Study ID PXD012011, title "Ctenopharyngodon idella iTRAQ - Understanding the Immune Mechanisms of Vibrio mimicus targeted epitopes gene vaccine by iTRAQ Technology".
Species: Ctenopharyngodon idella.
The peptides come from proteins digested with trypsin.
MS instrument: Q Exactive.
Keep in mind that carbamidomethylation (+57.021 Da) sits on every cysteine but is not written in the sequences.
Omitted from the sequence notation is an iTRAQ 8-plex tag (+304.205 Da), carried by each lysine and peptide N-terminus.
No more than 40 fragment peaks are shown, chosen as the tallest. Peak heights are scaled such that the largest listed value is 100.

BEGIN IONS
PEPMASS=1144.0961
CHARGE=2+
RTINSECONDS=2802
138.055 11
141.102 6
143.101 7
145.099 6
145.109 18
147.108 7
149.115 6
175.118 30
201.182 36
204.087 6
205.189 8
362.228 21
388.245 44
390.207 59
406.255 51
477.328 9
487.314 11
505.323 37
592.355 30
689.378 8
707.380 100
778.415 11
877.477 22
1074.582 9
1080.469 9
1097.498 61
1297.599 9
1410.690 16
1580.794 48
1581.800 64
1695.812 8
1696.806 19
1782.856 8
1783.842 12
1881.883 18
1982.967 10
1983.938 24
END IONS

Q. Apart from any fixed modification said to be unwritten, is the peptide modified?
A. Yes, namely deamidation on N4.

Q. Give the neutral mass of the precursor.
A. From (m/z − 1.00728) × 2 we get 2286.178 Da.

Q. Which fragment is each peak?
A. 707.380 b4, 1581.800 y14 13C, 1097.498 y9, 390.207 y3, 406.255 b1, 1580.794 y14, 505.323 b2, 592.355 b3, 175.118 y1, 877.477 b6, 1881.883 y17, 1410.690 y12, 778.415 b5, 487.314 b2-H2O, 1080.469 y9-NH3, 1297.599 y11, 477.328 a2, 1074.582 b8-NH3, 1782.856 y16, 689.378 b4-H2O, 1695.812 y15

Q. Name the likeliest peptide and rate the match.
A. TVSN[+0.9840]AVITVPAYFNDSQR [99%]

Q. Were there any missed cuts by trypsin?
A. There are none.

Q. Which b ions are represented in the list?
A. b1, b2, b3, b4, b5 and b6.

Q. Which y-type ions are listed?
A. y1, y3, y9, y11, y12, y14, y15, y16 and y17.

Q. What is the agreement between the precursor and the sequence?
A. Using the theoretical m/z of 1144.0972, one obtains an error of -1.0 ppm.